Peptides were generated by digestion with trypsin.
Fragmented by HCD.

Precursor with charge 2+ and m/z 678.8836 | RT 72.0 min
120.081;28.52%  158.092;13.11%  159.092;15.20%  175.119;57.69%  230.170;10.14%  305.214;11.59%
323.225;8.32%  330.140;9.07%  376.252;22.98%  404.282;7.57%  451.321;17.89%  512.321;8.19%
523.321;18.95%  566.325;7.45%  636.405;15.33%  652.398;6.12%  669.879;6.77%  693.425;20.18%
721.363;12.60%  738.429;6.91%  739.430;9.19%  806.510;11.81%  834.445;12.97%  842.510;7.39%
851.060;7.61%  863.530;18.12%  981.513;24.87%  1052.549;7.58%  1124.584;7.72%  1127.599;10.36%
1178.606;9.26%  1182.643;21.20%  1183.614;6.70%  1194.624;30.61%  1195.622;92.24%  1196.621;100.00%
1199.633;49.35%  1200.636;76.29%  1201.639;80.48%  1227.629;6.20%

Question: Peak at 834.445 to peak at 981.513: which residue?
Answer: The residue matching the gap of 147.068 is phenylalanine (F), residue mass 147.068.

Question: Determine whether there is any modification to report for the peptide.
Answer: Yes, it carries a TMTpro tag on the N-terminus.

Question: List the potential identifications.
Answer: (+304.21)-AFIGLGFGDR, 99%

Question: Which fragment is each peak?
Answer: 120.081 -> immonium F; 158.092 -> y1-NH3; 175.119 -> y1; 305.214 -> cleaved tag; 330.140 -> y3-NH3; 376.252 -> b1; 523.321 -> b2; 636.405 -> b3; 669.879 -> p-H2O++; 693.425 -> b4; 721.363 -> y7; 806.510 -> b5; 834.445 -> y8; 863.530 -> b6; 981.513 -> y9; 1182.643 -> b9